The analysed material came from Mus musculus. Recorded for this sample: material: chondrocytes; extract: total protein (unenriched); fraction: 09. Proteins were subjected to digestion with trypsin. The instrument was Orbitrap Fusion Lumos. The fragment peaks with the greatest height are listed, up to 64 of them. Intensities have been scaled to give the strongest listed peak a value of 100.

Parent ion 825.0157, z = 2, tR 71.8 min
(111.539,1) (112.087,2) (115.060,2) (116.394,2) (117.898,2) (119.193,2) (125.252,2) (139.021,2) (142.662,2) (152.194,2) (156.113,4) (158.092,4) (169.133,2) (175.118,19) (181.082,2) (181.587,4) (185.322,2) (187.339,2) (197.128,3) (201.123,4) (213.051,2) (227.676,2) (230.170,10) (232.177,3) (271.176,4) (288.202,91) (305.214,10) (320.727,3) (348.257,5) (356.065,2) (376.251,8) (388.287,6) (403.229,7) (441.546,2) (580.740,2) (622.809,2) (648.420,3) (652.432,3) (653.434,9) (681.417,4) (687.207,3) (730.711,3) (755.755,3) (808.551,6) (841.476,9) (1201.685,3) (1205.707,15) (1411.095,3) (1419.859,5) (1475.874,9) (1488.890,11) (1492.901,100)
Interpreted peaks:
- y1, 175.118
- y2, 288.202
- y3, 403.229
- y7, 841.476
- b1, 376.251
- b2, 808.551
- b7²⁺, 681.417
- y1-NH3, 158.092
- y2-NH3, 271.176
- a1, 348.257
- imm(R-NH3), 112.087
- cleaved tag, 305.214
Hits:
* (+304.21)-AK(+304.21)PVLEDLR, 0.95
PTMs: a TMTpro tag on the N-terminus and a TMTpro tag on K2 | Elemental formula: C62[13C]14H131N15[15N]4O20 | Monoisotopic mass: 1648.0169 Da | Matched intensity: 41% | Bonds covered: 5 of 8